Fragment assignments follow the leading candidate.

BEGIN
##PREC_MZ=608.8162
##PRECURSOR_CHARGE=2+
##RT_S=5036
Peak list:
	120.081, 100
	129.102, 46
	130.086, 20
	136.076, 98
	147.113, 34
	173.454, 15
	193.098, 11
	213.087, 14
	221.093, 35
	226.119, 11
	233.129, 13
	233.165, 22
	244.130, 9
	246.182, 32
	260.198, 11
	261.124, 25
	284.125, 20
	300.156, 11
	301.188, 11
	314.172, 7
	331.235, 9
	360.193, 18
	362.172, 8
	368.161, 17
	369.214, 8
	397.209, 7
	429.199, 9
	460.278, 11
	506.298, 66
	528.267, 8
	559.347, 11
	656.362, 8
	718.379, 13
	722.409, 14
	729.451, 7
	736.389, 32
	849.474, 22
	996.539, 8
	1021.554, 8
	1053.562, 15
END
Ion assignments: 147.113 is y1 +K; 246.182 is y2 +V; 506.298 is y4 +PY; 736.389 is y6 +ET; 849.474 is y7 +I; 996.539 is y8 +F; 1053.562 is y9 +G; 221.093 is b2 +YG; 368.161 is b3 +F; 129.102 is y1-H2O; 130.086 is y1-NH3; 718.379 is y6-H2O; 193.098 is a2; 233.129 is int(PY-CO); 261.124 is int(PY); 360.193 is int(PYV); 362.172 is int(TPY); 120.081 is immonium F; 136.076 is immonium Y
Candidate: YGFIETPYVK (prob. 99%)
Modifications: none
Formula: C60H85N11O16
Precursor error: +0.2 ppm
Backbone bonds with an ion: 7 of 9
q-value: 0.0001
Precursor neutral mass: 1215.618 Da
Probably co-isolated: KDIEAVVEALK (2+), giving 244.130 is b2; 260.198 is y2; 331.235 is y3; 460.278 is y4; 559.347 is y5; 656.362 is b6; 729.451 is y7

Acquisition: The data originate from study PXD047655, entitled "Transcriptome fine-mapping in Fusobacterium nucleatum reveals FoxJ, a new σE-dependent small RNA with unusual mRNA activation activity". Sample source (organism): Fusobacterium nucleatum subsp. nucleatum ATCC 23726. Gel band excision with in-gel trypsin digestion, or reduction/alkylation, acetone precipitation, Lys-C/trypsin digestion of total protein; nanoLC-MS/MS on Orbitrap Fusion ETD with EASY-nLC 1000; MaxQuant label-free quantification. Recorded for this sample: strain: ATCC 23726; material: cells; genome: NZ_CP028109.1. Protease used: trypsin. Instrument: Orbitrap Fusion; fragmentation: HCD.